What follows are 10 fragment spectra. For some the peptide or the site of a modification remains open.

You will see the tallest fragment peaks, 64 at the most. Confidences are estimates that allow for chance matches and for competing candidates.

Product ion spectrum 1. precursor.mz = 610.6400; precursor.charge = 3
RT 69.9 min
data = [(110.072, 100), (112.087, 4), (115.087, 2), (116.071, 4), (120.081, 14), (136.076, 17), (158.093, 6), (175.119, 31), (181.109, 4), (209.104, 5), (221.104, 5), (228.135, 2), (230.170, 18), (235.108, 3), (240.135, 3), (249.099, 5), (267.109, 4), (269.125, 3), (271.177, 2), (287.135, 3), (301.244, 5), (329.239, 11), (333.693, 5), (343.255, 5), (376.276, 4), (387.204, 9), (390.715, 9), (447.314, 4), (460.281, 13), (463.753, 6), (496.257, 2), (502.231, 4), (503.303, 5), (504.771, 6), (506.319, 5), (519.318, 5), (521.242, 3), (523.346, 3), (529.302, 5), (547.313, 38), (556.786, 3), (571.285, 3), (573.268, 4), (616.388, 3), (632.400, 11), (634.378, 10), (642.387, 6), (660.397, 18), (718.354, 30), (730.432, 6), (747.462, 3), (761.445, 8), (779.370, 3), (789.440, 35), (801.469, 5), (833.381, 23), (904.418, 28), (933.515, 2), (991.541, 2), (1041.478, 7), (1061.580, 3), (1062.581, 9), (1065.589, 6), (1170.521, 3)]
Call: [TMT6plex]-VMSIEHADFD[Dehydrated]GIER 75% or [TMT6plex]-VMSIEHADFDGIE[Dehydrated]R 10% or anything else 15%
The peaks do not settle the modification site.
Marked peaks for the leading candidate:
110.072,immonium H
547.313,b3
789.440,b5
175.119,y1
718.354,y6
904.418,y8
833.381,y7
230.170,whole tag
660.397,b4
120.081,immonium F
460.281,b2
632.400,a4
329.239,b1
761.445,a5
1041.478,y9
158.093,y1-NH3
642.387,b4-H2O
463.753,b6++
519.318,a3
529.302,b3-H2O
209.104,int HA
249.099,int EH-H2O
301.244,a1
267.109,int EH
112.087,immonium R-NH3
181.109,int HA-CO
571.285,y5
556.786,b8++
287.135,y2-NH3
1170.521,y10
521.242,y9++

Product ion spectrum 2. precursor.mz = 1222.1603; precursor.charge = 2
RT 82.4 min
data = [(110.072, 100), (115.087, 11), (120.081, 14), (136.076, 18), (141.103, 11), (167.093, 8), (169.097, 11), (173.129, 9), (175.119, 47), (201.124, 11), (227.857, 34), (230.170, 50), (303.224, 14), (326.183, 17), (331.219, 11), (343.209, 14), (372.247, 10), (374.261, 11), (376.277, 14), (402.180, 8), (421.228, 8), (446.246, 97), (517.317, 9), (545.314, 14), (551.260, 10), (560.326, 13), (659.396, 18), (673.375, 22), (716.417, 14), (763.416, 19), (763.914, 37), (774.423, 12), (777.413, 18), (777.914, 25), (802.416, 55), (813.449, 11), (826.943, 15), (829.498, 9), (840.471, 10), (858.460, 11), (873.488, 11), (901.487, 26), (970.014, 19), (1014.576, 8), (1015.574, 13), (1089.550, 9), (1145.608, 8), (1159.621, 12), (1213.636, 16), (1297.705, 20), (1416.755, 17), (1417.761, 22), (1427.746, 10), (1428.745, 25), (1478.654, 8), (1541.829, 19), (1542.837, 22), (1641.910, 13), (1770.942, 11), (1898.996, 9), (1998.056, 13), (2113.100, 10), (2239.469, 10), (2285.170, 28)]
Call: [TMT6plex]-TDVQEVIMGNVVSAGLGQAPAR as its M+2 isotope 98%
Bonds covered: 11 of 21
Marked peaks:
446.246,b2
802.416,b5
230.170,whole tag
175.119,y1
901.487,b6
1428.745,y15 13C
673.375,b4
326.183,y3-NH3
343.209,y3
545.314,b3
303.224,a1
1015.574,b7 13C
774.423,a5
873.488,a6
331.219,b1
1427.746,y15
840.471,y9
517.317,a3
1014.576,b7
1145.608,b8
402.180,int MGNV

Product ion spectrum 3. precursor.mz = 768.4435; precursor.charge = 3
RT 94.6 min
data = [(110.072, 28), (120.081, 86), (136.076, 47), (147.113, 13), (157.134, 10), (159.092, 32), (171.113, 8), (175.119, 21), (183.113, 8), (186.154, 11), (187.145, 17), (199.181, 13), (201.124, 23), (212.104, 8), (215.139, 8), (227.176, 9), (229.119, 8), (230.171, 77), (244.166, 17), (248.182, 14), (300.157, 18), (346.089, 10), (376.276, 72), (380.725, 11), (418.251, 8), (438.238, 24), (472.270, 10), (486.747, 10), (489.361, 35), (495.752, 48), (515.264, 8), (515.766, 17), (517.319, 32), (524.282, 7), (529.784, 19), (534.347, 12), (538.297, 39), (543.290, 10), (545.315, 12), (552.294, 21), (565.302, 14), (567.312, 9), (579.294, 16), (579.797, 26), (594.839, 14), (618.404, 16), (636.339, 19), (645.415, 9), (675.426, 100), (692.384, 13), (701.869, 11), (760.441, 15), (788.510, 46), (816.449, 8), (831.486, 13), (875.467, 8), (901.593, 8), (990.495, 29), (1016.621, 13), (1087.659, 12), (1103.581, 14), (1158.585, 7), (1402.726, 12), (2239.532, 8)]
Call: TSVK[TMT6plex]DDDILADILGEIK[TMT6plex] 90% or TVSK[TMT6plex]DDDILADILGEIK[TMT6plex] 10%
The order of two neighbouring residues is in doubt.
Bonds covered: 13 of 16
Marked peaks for the leading candidate:
675.426,y4
230.171,whole tag
376.276,y1
495.752,b7++
788.510,y5
489.361,y2
990.495,b7
438.238,b6++
552.294,b8++
300.157,int LAD
618.404,y3
760.441,b5
1103.581,b8
1016.621,y7
1087.659,y8
1402.726,b11
701.869,b11++
380.725,b5++
543.290,b8-H2O++
346.089,int DDD
486.747,b7-H2O++
645.415,b4
875.467,b6
901.593,y6

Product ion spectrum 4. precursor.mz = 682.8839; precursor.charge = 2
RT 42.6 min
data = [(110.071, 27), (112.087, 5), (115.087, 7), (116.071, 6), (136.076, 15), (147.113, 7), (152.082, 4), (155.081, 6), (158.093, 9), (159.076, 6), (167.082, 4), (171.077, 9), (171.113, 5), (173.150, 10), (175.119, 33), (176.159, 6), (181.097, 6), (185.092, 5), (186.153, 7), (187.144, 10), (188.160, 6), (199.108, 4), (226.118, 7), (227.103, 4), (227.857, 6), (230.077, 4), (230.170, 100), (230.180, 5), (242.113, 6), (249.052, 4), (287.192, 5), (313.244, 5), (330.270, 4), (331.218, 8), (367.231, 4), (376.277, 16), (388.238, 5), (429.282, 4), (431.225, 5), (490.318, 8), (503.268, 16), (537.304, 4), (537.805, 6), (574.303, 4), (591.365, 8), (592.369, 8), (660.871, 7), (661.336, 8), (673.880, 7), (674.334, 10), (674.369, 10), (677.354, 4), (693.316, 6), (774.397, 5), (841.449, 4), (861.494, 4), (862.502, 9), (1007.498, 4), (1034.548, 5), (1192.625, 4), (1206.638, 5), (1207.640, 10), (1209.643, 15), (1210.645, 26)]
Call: [TMT6plex]-TGDGNVTNK[TMT6plex] as its M+1 isotope 90%
Bonds covered: 7 of 8
Marked peaks:
230.170,whole tag
503.268,b3
376.277,y1
674.334,b5
862.502,y6 13C
490.318,y2
592.369,y3 13C
331.218,b1
591.365,y3
673.880,precursor-NH3++
388.238,b2
861.494,y6

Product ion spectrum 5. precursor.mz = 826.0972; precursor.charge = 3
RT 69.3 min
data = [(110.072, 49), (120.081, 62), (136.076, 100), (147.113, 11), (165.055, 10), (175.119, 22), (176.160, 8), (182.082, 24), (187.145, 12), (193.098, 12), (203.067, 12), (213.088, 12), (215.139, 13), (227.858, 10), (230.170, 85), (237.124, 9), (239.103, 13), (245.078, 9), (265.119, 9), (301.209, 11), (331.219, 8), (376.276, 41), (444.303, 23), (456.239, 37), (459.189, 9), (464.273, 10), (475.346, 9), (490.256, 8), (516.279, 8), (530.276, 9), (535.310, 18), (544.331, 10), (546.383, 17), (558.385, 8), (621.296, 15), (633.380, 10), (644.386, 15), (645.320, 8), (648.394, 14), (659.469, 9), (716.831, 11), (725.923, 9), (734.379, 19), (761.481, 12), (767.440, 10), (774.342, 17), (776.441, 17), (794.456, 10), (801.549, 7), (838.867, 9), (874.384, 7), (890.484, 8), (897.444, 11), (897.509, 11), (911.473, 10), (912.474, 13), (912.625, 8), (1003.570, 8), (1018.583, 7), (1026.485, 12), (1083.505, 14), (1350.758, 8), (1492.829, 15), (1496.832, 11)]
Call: RILATK[TMT6plex]YPDYTIEISDEGY 90%
Bonds covered: 7 of 18
Marked peaks:
136.076,immonium Y
230.170,whole tag
182.082,y1
776.441,b11++
644.386,b9++
239.103,y2
897.509,b13++
767.440,b11-H2O++
725.923,b10++
912.625,b6

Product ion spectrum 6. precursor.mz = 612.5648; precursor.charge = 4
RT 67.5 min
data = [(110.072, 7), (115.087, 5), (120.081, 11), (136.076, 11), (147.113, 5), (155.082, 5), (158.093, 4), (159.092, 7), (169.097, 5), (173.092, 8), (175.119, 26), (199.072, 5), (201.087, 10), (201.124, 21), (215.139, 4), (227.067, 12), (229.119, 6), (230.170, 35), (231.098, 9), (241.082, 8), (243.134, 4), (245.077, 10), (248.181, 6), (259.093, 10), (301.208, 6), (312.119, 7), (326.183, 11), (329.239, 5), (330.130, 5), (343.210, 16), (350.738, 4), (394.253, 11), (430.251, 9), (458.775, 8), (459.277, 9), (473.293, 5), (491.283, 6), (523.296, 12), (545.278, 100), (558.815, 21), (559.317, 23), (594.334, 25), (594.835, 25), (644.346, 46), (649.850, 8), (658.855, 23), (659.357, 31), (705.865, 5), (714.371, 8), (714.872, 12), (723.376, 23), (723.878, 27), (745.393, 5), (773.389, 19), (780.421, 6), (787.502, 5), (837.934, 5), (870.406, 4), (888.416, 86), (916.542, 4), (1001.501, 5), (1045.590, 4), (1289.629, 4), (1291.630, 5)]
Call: [TMT6plex]-AEDVEDIEEAAEESK[TMT6plex]PAR as its M+1 isotope 99%
Bonds covered: 16 of 17
Marked peaks:
545.278,b3
888.416,b6
644.346,b4
230.170,whole tag
659.357,y10++ 13C
723.878,y11++ 13C
175.119,y1
594.835,y9++ 13C
594.334,y9++
559.317,y8++ 13C
658.855,y10++
723.376,y11++
558.815,y8++
201.124,int VE-CO
773.389,b5
343.210,y3
227.067,int ED-H2O
714.872,y11-H2O++ 13C
523.296,y7++
326.183,y3-NH3
394.253,y5++
259.093,int EE
201.087,int EA
245.077,int ED
459.277,y6++ 13C
231.098,int EE-CO
430.251,b2
241.082,int EE-H2O
458.775,y6++
714.371,y11-H2O++
173.092,int EA-CO
649.850,y10-H2O++
312.119,int EEA-H2O
301.208,b1
229.119,int VE
787.502,y5
169.097,int PA
1001.501,b7
330.130,int EEA
745.393,a5
350.738,y4++
1045.590,y7
215.139,int IE-CO
243.134,int IE
916.542,y6
158.093,y1-NH3
870.406,b6-H2O

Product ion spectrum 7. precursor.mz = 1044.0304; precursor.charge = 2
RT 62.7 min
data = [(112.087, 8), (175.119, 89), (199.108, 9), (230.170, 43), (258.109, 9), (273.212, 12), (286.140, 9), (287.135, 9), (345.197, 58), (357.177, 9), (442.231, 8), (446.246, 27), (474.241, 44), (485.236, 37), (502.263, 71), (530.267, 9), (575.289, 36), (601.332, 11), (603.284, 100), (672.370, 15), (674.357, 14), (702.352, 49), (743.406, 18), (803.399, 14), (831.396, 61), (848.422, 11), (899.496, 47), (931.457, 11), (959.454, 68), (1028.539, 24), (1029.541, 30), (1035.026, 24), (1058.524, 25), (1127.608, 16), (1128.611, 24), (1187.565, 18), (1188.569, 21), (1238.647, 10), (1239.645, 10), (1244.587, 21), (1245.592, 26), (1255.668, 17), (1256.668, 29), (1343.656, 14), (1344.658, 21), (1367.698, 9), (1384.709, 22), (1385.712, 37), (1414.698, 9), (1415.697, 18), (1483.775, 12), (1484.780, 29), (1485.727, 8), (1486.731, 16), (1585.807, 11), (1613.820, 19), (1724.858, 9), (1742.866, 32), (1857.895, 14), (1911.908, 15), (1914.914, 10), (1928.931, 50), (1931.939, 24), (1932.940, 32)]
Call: [TMT6plex]-DEEVEQVEGVAAVPTER as its M+1 isotope 99%
Bonds covered: 14 of 16
Marked peaks:
603.284,b3
175.119,y1
502.263,y4
959.454,b6
831.396,b5
345.197,b1
702.352,b4
899.496,y9
474.241,b2
230.170,whole tag
485.236,y4-NH3
1385.712,y13 13C
575.289,a3
1029.541,y10 13C
1256.668,y12 13C
1484.780,y14 13C
446.246,a2
1245.592,b9 13C
1058.524,b7
1128.611,y11 13C
1035.026,precursor-NH3++
1028.539,y10
1384.709,y13
1344.658,b10 13C
1188.569,b8 13C
1244.587,b9
743.406,y7
1187.565,b8
1415.697,b11 13C
1255.668,y12
1486.731,b12 13C
1127.608,y11
672.370,y6
1343.656,b10
674.357,a4
803.399,a5
1483.775,y14
931.457,a6
601.332,y5
1239.645,y12-NH3 13C
1238.647,y12-NH3
258.109,int EQ
357.177,int VEQ
1414.698,b11
287.135,y2-NH3
286.140,int VEG
199.108,int PT
112.087,immonium R-NH3
1485.727,b12

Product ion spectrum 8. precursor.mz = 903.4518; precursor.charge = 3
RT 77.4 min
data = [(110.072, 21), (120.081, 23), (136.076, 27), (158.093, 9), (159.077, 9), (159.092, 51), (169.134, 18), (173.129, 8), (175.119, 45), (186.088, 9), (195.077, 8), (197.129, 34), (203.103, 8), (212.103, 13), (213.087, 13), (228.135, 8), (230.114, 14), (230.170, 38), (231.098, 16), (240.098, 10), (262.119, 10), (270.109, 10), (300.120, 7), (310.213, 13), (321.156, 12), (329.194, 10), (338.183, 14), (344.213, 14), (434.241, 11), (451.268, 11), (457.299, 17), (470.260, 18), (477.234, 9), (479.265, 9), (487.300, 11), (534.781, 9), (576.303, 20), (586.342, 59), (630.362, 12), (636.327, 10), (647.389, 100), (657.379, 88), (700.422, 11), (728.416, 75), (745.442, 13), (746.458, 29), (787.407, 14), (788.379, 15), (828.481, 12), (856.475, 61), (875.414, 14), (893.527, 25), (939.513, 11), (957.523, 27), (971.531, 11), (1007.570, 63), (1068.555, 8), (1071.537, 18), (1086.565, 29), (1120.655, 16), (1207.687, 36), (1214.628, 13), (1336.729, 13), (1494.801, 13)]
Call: [TMT6plex]-SC[Carbamidomethyl]VPDSPVWYSTQALGQDALQR as its M+1 isotope 90%
Bonds covered: 9 of 21
Marked peaks:
159.092,immonium W
175.119,y1
230.170,whole tag
136.076,immonium Y
576.303,b3
1071.537,b8
788.379,b5
787.407,y7
875.414,b6
971.531,y9
487.300,y4
158.093,y1-NH3
477.234,b2

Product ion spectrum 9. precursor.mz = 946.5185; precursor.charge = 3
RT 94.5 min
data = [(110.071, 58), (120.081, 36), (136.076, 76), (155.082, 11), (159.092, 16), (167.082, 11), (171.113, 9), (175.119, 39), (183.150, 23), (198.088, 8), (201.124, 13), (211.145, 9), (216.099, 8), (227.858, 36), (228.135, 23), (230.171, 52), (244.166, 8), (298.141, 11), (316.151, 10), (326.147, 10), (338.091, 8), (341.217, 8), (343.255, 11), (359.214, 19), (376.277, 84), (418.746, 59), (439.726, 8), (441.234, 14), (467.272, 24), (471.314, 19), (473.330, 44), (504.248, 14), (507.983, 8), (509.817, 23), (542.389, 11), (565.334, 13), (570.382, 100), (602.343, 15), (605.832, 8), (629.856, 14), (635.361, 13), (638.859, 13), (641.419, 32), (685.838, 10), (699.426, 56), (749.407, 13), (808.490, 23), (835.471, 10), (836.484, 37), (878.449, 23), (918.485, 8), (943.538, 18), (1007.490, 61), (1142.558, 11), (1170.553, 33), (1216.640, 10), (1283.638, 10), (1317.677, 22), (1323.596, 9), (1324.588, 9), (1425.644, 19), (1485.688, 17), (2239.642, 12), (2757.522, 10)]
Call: [TMT6plex]-EIYNEEYLSDLSGLLNIAPPK[TMT6plex] as its M+1 isotope 99%
Bonds covered: 12 of 20
Marked peaks:
570.382,y3
376.277,y1
136.076,immonium Y
1007.490,b6
230.171,whole tag
473.330,y2
1170.553,b7
641.419,y4
878.449,b5
359.214,b1
1485.688,b10
749.407,b4
635.361,b3
1142.558,a7
298.141,int LSD-H2O
1283.638,b8
316.151,int LSD
341.217,int LLN

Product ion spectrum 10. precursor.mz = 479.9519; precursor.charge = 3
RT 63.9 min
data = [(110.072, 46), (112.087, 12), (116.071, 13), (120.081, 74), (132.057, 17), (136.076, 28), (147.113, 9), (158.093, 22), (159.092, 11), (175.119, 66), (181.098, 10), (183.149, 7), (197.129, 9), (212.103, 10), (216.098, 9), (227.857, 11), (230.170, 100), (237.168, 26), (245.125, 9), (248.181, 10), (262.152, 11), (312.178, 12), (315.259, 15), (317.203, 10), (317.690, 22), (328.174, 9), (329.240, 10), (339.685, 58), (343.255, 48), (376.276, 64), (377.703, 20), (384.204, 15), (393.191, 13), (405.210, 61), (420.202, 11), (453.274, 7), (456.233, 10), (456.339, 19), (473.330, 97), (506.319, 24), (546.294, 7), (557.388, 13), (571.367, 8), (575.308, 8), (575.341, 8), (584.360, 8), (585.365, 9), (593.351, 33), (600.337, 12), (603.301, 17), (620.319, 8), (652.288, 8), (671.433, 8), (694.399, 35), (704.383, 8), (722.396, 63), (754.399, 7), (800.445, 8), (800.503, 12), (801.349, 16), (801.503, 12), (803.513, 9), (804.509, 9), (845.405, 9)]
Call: [TMT6plex]-LYSEIEPK[TMT6plex] as its M+1 isotope 99%
Bonds covered: 6 of 7
Marked peaks:
230.170,whole tag
473.330,y2
376.276,y1
722.396,b4
343.255,b1
694.399,a4
593.351,b3
136.076,immonium Y
237.168,y2++
506.319,b2
315.259,a1
585.365,y3-H2O 13C
584.360,y3-H2O
575.341,b3-H2O
704.383,b4-H2O

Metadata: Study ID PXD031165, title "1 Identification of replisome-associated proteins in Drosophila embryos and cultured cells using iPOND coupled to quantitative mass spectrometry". The sample is from Drosophila melanogaster. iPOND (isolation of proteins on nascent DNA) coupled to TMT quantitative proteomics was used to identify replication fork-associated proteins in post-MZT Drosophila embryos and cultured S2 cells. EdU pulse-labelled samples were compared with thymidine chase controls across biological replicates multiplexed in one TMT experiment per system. EdU pulse (about 10 min) or thymidine chase (30 min), formaldehyde fixation, click biotinylation, streptavidin capture; trypsin digestion, TMT10plex labelling, MudPIT LC-MS/MS on Exploris 480 (embryos) or Q Exactive HF (S2 cells), Proteome Discoverer search results. Sample conditions: extract: iPOND streptavidin pull-down of EdU-labelled nascent chromatin; multiplexed conditions: EdU pulse and thymidine chase replicates. Digestion: trypsin. Fragmentation: HCD.